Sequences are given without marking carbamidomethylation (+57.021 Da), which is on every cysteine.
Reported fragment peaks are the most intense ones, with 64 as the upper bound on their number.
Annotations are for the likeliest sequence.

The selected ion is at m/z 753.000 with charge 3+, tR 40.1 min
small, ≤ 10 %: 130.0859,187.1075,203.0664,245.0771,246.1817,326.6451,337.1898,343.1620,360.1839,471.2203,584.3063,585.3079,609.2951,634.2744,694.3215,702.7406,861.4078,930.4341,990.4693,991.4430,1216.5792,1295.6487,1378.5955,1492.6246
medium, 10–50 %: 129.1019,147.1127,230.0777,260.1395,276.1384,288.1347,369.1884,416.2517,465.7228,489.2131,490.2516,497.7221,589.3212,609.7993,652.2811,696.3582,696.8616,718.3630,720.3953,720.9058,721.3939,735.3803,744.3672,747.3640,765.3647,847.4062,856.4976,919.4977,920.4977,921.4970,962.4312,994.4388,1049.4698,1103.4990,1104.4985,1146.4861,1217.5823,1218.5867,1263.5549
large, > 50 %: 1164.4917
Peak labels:
129.1019	y1-H2O
130.0859	y1-NH3
147.1127	y1
203.0664	int(DS)
230.0777	int(ND)
245.0771	int(DE)
246.1817	y2
276.1384	b2
326.6451	b5++
343.1620	int(IND)
489.2131	b8-NH3++
490.2516	y4
497.7221	b8++
589.3212	y5
634.2744	b5-H2O
652.2811	b5
718.3630	y6
765.3647	b6
847.4062	y7
930.4341	b8-CH4SO
962.4312	y8
991.4430	y17++
994.4388	b8
1049.4698	y9
1146.4861	y10-H2O
1164.4917	y10
1263.5549	y11
1378.5955	y12
1492.6246	y13
Hits: {"M[Oxidation]KQM[Oxidation]TINDVDSDEEVDEVK": "99%"}
Elemental formula: C90H149N23O40S2
Monoisotopic mass: 2255.9774 Da
Explained intensity: 50%
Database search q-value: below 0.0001
Organism: Pisum sativum
Observed mass: 2255.978 Da
Order taken from the database: M1-K2, Q3-T5, D16-E17

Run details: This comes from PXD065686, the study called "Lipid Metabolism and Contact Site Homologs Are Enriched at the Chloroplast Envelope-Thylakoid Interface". The sample is from Lathyrus oleraceus. Sample details: material: chloroplast membrane fraction; extract: sucrose gradient membrane fraction, in-gel tryptic digest. Digestion was done with trypsin. Acquired on Orbitrap Eclipse.